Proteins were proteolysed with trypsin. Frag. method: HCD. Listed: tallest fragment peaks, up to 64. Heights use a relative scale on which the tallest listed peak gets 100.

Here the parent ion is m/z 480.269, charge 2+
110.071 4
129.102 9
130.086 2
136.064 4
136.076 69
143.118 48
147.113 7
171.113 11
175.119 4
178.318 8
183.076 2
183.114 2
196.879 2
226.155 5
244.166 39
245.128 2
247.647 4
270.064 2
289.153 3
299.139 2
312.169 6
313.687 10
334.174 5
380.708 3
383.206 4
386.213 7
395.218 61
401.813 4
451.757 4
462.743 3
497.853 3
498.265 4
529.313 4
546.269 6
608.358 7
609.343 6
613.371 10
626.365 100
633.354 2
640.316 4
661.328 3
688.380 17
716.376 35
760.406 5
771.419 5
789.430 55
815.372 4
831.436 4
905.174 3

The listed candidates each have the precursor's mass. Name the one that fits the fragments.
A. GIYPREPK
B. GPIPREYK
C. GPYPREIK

It is A, GIYPREPK. How many b and y ions does each candidate match? 11 for A, 2 for B and 2 for C.

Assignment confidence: 99%
Fragment annotation:
y1	147.113
y2	244.166
y4	529.313
y5	626.365
y5++	313.687
y6	789.430
y6++	395.218
y7++	451.757
b2	171.113
b3	334.174
b6	716.376
y1-H2O	129.102
y1-NH3	130.086
y2-H2O	226.155
y5-H2O	608.358
y5-NH3	609.343
y6-H2O	771.419
y6-H2O++	386.213
a2	143.118
a6	688.380
int(PRE)	383.206
int(YPRE)	546.269
Imm-Y	136.076